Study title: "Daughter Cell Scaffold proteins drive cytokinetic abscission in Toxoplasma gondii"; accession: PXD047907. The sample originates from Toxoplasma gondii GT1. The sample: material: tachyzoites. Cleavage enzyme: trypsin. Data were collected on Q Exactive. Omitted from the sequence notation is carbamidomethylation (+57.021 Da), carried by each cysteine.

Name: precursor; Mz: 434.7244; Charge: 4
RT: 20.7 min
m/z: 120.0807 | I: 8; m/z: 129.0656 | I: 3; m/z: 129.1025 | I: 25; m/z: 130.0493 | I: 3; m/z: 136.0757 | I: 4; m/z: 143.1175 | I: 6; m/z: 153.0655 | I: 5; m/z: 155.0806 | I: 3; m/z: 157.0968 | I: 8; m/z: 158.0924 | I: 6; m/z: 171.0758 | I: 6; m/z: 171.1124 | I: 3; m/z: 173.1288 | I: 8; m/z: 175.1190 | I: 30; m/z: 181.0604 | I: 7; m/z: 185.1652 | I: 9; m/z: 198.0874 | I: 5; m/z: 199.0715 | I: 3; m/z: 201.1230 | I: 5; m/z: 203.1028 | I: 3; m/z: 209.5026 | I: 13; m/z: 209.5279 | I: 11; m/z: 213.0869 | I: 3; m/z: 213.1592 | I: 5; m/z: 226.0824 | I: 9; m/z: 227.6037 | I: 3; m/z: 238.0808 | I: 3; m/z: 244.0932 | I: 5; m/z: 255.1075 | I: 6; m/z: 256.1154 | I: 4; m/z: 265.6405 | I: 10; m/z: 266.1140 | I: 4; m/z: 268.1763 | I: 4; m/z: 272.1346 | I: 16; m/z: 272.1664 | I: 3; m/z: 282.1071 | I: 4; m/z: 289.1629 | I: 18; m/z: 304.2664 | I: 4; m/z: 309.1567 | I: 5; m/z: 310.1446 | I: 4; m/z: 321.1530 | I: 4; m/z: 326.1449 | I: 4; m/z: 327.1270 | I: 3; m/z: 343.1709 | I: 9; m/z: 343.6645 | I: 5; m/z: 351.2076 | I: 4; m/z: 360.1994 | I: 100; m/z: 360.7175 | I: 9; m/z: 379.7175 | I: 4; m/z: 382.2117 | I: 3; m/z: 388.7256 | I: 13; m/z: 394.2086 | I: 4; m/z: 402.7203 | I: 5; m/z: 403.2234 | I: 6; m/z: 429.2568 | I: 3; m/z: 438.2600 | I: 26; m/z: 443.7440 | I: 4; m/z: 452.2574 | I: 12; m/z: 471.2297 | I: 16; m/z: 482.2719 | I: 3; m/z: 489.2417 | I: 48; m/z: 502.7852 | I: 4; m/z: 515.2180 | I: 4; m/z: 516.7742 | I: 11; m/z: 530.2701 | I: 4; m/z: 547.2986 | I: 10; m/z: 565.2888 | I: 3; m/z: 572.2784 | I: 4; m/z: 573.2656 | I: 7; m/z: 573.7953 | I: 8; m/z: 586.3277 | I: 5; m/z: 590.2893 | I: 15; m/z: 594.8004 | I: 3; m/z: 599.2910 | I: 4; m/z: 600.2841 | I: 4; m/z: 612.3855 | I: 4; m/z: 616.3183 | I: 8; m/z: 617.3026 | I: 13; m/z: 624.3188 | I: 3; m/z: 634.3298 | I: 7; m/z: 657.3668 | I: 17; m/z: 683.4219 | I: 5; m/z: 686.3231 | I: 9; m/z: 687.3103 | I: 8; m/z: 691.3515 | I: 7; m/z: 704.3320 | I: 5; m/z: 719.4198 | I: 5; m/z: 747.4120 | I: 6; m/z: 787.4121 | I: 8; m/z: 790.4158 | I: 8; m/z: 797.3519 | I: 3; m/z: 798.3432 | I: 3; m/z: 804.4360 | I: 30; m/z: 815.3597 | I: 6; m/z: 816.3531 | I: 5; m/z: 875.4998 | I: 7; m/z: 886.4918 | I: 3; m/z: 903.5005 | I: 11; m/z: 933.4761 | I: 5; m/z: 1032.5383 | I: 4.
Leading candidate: KRFDSIGVENTEANR
Certainty: 0.99
Modified residues: none
Elemental formula: C72H118N24O26
Mass error: +2.1 ppm
Intensity explained: 66%
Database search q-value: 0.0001
Observed mass: 1734.868 Da
Fragment ions: y1 (175.1190), y2 (289.1629), y3 (360.1994), y4 (489.2417), y5 (590.2893), y6 (704.3320), b4 (547.2986), b5 (634.3298), b6 (747.4120), b7 (804.4360), b7^2 (402.7203), b8 (903.5005), b8^2 (452.2574), b9 (1032.5383), b9^2 (516.7742), b10^2 (573.7953), b11^2 (624.3188), y1-17 (158.0924), y2-17 (272.1346), y3-17 (343.1709), y4-18 (471.2297), y5-18 (572.2784), y5-17 (573.2656), y6-18 (686.3231), y6-17 (687.3103), y6-18^2 (343.6645), y7-18 (815.3597), y7-17 (816.3531), b2-17 (268.1763), b4-17 (530.2701), b4-17^2 (265.6405), b5-18 (616.3183), b5-17 (617.3026), b5-17^2 (309.1567), b7-17 (787.4121), b7-17^2 (394.2086), b8-17 (886.4918), b8-17^2 (443.7440), b10-17^2 (565.2888), a6 (719.4198), int GV-28 (129.1025), int IG-28 (143.1175), int GV (157.0968), int IG (171.1124), int SI-28 (173.1288), int SI (201.1230), int EN-18 (226.0824), int EN (244.0932), immonium F (120.0807)